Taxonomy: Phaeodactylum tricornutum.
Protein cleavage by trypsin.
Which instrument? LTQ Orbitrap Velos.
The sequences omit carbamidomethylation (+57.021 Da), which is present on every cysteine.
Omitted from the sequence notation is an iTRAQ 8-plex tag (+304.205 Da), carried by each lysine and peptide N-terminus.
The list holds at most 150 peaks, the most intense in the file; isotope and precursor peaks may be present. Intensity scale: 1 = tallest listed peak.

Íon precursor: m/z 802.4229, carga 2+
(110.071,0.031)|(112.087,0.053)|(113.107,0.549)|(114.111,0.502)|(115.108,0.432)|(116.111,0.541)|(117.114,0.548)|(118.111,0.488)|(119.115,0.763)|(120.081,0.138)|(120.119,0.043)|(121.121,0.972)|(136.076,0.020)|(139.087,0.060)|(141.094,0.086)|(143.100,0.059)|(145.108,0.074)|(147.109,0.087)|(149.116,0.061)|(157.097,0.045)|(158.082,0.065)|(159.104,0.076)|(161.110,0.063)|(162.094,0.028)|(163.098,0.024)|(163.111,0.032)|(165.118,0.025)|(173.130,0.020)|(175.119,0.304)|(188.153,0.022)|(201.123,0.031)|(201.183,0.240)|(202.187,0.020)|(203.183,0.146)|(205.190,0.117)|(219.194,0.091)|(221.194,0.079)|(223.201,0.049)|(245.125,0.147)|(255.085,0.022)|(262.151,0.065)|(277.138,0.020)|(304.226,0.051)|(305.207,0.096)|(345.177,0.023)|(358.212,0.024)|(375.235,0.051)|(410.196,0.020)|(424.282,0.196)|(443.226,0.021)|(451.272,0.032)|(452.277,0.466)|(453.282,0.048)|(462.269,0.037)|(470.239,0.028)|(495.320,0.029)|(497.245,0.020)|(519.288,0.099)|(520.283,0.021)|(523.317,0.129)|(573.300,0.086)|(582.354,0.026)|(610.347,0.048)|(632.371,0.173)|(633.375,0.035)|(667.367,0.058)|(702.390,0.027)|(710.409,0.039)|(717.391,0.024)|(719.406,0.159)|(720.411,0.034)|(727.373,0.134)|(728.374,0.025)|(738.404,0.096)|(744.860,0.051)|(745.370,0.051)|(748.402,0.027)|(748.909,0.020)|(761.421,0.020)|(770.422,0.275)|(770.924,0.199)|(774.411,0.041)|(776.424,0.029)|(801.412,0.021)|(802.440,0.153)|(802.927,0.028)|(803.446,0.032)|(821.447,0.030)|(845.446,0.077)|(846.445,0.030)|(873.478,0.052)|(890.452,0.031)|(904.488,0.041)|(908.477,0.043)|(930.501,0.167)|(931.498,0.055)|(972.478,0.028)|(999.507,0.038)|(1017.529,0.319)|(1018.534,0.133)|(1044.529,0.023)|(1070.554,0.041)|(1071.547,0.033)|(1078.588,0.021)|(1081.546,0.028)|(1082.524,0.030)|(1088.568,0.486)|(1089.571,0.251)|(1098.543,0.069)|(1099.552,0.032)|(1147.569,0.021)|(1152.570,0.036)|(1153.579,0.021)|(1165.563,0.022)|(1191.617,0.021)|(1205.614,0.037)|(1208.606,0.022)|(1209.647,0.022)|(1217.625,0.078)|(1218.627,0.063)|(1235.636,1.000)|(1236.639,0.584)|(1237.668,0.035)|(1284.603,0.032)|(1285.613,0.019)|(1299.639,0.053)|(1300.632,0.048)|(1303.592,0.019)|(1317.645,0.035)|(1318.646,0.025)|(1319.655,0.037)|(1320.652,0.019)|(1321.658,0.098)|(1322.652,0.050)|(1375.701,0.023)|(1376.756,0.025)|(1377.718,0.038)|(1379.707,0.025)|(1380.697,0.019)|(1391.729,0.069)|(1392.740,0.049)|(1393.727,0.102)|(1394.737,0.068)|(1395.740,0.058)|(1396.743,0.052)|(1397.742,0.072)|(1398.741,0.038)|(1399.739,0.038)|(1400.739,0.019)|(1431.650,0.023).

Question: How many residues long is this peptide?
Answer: 13 residues.

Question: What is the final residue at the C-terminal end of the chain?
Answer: Arginine, symbol R.

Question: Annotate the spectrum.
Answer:
mz,ion
175.119,y1 +R
262.151,y2 +S
375.235,y3 +I
462.269,y4 +S
519.288,y5 +G
632.371,y6 +L
719.406,y7 +S
1152.570,y12
452.277,b1 +F
523.317,b2 +A
610.347,b3 +S
667.367,b4 +G
738.404,b5 +A
972.478,b7 +M[Oxidation]S
245.125,y2-NH3
358.212,y3-NH3
802.440,y8-CH4SO
873.478,y9-CH4SO
930.501,y10-CH4SO
1017.529,y11-CH4SO
1088.568,y12-CH4SO
821.447,b6-CH4SO
908.477,b7-CH4SO
1078.588,b9-CH4SO
424.282,a1
495.320,a2
582.354,a3
710.409,a5
770.422,p-CH4SO²⁺
345.177,internal SLGS
112.087,imm(R-NH3)
113.107,tag reporter
114.111,tag reporter
115.108,tag reporter
116.111,tag reporter
117.114,tag reporter
118.111,tag reporter
119.115,tag reporter
120.119,tag reporter
121.121,tag reporter
453.282,b1 13C
633.375,y6 13C
720.411,y7 13C
770.924,p-CH4SO²⁺ 13C
803.446,y8-CH4SO 13C
931.498,y10-CH4SO 13C
1018.534,y11-CH4SO 13C
1089.571,y12-CH4SO 13C
1153.579,y12 13C

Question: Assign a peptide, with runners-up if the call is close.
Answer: {"FASGAM[Oxidation]SLGSISR": "confident, 99%"}

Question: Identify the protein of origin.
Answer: glutamate synthase (ferredoxin) (GltX, B7GAZ5), residues 966 to 978.

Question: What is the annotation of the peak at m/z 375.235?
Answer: m/z 375.235 = y3; the last 3 residues (ISR), charge 1+.